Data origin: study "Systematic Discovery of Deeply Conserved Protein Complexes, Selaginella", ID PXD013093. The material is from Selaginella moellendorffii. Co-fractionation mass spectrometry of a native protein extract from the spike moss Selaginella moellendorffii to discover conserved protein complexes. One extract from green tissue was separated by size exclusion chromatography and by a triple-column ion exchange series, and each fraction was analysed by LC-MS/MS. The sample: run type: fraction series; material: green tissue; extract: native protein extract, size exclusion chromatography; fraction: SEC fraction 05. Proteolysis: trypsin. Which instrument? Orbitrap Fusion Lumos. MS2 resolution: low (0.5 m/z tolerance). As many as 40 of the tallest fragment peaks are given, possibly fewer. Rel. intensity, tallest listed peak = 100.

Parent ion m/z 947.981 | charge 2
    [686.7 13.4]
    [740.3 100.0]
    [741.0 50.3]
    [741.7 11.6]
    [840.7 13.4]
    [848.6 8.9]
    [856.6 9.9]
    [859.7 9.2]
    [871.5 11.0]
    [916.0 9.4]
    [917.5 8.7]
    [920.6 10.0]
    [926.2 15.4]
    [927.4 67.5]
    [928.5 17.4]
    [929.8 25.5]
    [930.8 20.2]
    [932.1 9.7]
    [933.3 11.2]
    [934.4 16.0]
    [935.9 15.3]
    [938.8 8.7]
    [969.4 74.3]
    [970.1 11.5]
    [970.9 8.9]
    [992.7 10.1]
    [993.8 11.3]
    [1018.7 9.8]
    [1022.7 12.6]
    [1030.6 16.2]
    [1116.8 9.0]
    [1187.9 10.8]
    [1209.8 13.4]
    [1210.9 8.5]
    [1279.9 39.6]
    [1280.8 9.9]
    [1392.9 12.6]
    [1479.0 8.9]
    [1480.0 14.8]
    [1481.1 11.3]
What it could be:
1) NFQLLGEAYQTLSDPAK (90%)
PTMs: none | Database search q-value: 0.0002 | Precursor neutral mass: 1893.947 Da | Stretches of unproven order: N1-L4, G6-A8, Q10-K17
Assignments: 859.7 (y8), 1022.7 (y9), 1279.9 (y12), 1392.9 (y13), 856.6 (b8-NH3), 1018.7 (b9-H2O), 1280.8 (y12 isotope)